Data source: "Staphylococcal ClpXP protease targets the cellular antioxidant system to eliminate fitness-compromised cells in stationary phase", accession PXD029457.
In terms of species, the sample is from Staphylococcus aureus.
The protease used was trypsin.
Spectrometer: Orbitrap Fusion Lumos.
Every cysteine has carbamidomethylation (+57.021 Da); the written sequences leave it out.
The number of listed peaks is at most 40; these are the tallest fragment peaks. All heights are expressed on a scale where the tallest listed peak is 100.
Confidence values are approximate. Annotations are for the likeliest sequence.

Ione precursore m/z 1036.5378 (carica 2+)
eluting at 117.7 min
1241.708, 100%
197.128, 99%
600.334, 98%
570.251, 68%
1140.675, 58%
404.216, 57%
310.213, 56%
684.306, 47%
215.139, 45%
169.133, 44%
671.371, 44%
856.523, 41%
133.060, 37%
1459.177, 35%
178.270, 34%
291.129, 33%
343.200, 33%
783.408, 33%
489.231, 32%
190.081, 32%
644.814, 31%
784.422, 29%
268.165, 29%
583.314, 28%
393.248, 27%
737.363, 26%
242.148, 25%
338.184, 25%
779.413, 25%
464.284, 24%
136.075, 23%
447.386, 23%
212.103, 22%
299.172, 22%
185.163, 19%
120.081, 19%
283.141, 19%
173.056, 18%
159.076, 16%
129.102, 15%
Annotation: 133.060 -> y1 | 136.075 -> immonium Y | 173.056 -> y2-NH3 | 190.081 -> y2 | 212.103 -> b2-H2O | 268.165 -> int APV | 291.129 -> y3 | 310.213 -> int PVL | 343.200 -> b3 | 404.216 -> y4 | 489.231 -> b4-NH3 | 570.251 -> int PSGDNV | 600.334 -> y6 | 671.371 -> y7
Peptide call: QTIYVNPSGDNVIAPVLTGN (90%)
Monoisotopic mass: 2071.0586 Da; Precursor mass error: +1.2 ppm; Observed mass: 2071.061 Da; Cleavage: one end was not made by the enzyme